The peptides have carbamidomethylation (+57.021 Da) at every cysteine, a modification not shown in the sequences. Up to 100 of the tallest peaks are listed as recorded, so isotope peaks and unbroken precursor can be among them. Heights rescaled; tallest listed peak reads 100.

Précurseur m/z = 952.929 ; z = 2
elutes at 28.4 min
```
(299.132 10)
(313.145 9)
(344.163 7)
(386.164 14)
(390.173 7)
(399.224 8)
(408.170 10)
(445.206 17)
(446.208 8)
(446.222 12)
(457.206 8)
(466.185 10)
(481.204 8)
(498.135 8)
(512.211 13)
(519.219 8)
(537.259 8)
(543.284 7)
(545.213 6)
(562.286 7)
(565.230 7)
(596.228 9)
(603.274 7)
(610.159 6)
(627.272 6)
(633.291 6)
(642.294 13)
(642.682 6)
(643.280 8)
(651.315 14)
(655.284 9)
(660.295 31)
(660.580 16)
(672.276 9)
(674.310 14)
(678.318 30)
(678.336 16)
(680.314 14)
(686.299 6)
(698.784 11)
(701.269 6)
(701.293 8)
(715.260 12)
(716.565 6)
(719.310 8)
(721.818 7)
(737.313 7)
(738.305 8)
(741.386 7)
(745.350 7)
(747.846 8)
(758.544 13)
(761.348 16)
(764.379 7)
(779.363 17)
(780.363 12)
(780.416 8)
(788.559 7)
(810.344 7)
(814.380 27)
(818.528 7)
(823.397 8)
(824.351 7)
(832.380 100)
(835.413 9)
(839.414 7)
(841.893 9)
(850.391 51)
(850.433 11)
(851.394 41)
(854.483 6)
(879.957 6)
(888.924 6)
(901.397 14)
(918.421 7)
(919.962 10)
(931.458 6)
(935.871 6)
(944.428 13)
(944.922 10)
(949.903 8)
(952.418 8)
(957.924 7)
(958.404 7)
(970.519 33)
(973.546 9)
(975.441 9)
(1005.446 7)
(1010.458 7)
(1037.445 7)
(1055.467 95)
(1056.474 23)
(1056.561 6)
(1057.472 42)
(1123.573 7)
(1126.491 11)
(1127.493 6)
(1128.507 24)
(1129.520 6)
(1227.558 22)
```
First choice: SASAM[Oxidation]TLTAPGPNDEQLGE
Confidence: 90%
PTMs: oxidation on M5
Calculated mass: 1903.8469 Da
Bonds covered: 7 of 18
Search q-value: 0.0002
Taxon: Caulobacter vibrioides
Observed mass: 1903.843 Da
Assignments: 299.132 -> b(4)-H2O, 446.222 -> y(4), 481.204 -> internal PGPND, 565.230 -> b(6), 660.295 -> b(7)-H2O, 672.276 -> y(6)-H2O, 678.318 -> b(7), 761.348 -> b(8)-H2O, 779.363 -> b(8), 780.363 -> b(8) isotope, 832.380 -> b(9)-H2O, 850.391 -> b(9), 851.394 -> b(9) isotope, 901.397 -> y(8), 944.428 -> p-NH3 2+, 944.922 -> p-NH3 2+ isotope, 958.404 -> y(9), 1037.445 -> y(10)-H2O, 1055.467 -> y(10), 1056.474 -> y(10) isotope, 1126.491 -> y(11), 1127.493 -> y(11) isotope, 1227.558 -> y(12)

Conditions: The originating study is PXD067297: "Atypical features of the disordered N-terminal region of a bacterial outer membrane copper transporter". The sample derives from Caulobacter vibrioides NA1000. Enzyme: trypsin. Analysis was carried out on timsTOF Pro.